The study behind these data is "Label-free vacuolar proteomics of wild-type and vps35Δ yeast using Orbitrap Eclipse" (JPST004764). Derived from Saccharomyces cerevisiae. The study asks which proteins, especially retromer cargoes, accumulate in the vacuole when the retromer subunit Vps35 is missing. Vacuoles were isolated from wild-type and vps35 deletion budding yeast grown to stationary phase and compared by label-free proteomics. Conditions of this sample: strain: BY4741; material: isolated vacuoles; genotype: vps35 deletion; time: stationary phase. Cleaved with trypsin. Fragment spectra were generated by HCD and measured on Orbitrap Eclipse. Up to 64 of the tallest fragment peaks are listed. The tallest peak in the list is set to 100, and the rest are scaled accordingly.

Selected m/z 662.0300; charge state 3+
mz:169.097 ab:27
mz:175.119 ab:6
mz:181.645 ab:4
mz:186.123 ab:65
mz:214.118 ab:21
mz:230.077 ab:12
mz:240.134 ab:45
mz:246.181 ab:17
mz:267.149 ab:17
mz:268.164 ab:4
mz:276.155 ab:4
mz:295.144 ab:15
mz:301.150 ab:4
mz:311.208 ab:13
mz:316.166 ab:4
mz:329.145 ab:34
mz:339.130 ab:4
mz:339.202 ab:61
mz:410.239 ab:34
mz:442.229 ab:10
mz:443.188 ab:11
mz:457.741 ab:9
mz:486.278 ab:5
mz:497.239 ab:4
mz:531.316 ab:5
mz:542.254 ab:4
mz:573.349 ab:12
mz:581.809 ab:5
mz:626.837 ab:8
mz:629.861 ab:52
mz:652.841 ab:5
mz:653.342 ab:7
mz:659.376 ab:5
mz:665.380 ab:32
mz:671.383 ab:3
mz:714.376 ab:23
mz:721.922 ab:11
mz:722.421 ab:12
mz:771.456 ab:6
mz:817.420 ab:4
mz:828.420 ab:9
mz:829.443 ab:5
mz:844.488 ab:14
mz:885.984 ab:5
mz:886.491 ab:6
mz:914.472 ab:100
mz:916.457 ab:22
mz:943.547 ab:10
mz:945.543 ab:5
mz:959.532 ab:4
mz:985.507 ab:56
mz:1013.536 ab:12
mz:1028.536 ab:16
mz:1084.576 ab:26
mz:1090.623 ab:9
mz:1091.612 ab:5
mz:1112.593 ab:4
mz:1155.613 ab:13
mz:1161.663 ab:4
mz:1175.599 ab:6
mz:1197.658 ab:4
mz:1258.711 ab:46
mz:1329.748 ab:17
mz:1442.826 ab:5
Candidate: NVNDVIAPAFVK(+57.02)ANIDVK (confidence 0.70)
Fragment annotation: 186.123 (a2), 214.118 (b2), 240.134 (int(APA)), 246.181 (y2), 316.166 (int(PAF)), 329.145 (int(VND)), 442.229 (int(NDVI)), 443.188 (b4), 542.254 (b5), 629.861 (y11^2), 659.376 (y6), 665.380 (y12^2), 671.383 (int(PAFVK(+57.02)A)), 721.922 (y13^2), 722.421 (y13^2 iso1), 771.456 (y14^2), 844.488 (y7), 885.984 (y16^2), 886.491 (y16^2 iso1), 943.547 (y8), 1090.623 (y9), 1161.663 (y10), 1258.711 (y11), 1329.748 (y12), 1442.826 (y13)